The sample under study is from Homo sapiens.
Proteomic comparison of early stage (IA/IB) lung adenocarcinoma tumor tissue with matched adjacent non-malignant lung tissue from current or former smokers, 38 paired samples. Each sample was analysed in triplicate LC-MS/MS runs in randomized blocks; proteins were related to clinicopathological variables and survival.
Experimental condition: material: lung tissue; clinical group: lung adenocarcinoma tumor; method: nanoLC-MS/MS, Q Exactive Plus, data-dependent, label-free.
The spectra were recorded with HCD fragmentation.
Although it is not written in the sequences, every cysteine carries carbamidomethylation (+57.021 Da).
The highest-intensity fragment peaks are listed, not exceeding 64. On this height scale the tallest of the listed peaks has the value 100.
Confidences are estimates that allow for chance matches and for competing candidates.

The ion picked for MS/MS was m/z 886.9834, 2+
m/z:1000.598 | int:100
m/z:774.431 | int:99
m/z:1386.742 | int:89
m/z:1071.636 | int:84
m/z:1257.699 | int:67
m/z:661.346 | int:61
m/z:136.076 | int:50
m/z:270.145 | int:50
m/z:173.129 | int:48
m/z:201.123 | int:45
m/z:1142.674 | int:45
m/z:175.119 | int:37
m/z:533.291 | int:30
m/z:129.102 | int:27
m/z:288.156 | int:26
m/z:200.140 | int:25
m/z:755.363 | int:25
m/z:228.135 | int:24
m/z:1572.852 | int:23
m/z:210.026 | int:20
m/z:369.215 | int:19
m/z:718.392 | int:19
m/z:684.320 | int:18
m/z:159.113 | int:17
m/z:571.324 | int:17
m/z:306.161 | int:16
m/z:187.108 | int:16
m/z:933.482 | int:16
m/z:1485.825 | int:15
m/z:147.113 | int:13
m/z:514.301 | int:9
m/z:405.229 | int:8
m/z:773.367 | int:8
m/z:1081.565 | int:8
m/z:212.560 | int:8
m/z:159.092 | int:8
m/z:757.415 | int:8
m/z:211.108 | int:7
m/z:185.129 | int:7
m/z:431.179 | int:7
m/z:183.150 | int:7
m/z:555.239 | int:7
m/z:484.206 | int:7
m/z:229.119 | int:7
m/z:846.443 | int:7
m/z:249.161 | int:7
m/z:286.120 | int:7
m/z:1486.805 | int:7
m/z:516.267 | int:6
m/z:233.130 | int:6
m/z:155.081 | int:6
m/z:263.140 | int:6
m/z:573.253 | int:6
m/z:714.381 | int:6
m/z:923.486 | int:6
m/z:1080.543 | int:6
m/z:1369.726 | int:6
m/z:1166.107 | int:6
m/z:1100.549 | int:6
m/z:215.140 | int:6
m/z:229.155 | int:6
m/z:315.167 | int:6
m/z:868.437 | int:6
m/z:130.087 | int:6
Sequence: SLSVEDAAILLQQVMR - firm
Molecular formula: C76H133N21O25S; Theoretical neutral mass: 1771.9502 Da; Mass error: +1.1 ppm; Bond coverage: 13 of 15; Protein's organism: Homo sapiens; Observed mass: 1771.952 Da
Fragment ions:
159.113,internal SV-CO
173.129,a2
175.119,y1
185.129,internal AI
187.108,internal SV
200.140,internal QV-CO
201.123,b2
211.108,internal VE-H2O
228.135,internal QV
229.119,internal VE
270.145,b3-H2O
288.156,b3
306.161,y2
369.215,b4-H2O
405.229,y3
431.179,internal SVED
516.267,b5
533.291,y4
661.346,y5
684.320,b7-H2O
755.363,b8-H2O
773.367,b8
774.431,y6
868.437,b9-H2O
1000.598,y8
1071.636,y9
1142.674,y10
1257.699,y11
1369.726,y12-NH3
1386.742,y12
1485.825,y13
1572.852,y14